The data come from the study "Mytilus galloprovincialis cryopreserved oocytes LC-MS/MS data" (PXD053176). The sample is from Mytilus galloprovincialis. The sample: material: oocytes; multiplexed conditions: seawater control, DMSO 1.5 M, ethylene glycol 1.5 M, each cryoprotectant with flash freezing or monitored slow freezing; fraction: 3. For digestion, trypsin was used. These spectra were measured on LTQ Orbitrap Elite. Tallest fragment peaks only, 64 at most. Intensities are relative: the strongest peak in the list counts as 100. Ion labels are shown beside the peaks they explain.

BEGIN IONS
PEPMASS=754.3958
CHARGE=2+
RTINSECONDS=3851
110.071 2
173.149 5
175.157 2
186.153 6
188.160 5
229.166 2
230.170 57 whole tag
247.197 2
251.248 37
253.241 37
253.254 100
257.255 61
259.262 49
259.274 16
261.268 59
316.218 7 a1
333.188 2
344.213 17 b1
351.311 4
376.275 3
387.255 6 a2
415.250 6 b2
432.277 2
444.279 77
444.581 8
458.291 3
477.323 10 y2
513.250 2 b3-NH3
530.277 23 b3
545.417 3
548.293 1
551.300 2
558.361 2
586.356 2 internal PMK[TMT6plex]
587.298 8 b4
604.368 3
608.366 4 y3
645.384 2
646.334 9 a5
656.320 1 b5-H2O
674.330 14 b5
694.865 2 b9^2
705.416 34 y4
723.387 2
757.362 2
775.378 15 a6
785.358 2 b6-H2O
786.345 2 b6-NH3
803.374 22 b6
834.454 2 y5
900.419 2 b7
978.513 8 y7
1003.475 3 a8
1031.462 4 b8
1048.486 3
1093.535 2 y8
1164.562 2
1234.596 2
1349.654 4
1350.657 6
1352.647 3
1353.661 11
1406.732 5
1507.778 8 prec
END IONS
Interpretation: [TMT6plex]-NADGSEPMK[TMT6plex]T, 0.99
Modified residues: a TMT 6/10/11-plex tag on the N-terminus and a TMT 6/10/11-plex tag on K9; Mass error: +1.1 ppm; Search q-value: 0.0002; Source protein: 26S proteasome complex subunit SEM1 (MGAL_10B017475, A0A8B6F6G5); Location: 68-77; Residues the ladder does not order: none